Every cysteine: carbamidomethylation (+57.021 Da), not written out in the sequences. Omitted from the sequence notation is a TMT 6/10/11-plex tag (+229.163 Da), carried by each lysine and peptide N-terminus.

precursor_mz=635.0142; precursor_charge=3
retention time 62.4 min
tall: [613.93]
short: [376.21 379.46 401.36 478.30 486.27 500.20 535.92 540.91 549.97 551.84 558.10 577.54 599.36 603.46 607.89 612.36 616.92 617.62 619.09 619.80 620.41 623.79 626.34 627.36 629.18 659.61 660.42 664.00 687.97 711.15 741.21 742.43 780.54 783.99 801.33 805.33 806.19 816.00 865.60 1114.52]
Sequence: RGETQPTVEM[+15.9949]IAAVR (probable)
Monoisotopic mass: 1902.0196 Da | Explained intensity: 67% | Cleavages seen: 5 of 14 | Source protein: deoxyribose-phosphate aldolase (PAPYR_5681, A0ABQ8ULX1) | Protein's organism: Paratrimastix pyriformis | Stretches of unproven order: R1-Q5, P6-T7, I11-R15
Fragment assignments: b5^2 (401.36); b7^2 (500.20); b8^2 (549.97); y10^2 (551.84); b9^2 (613.93); prec-18^3 (629.18); b10^2 (687.97)

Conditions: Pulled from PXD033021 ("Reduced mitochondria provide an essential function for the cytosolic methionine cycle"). organism=Paratrimastix pyriformis. Experimental condition: material: cells; tmt channels: differential centrifugation subcellular fractions (LOPIT). Protease for the digest: trypsin. Acquisition: CID on Orbitrap Fusion. Expect fragment mass errors of up to 0.5 m/z.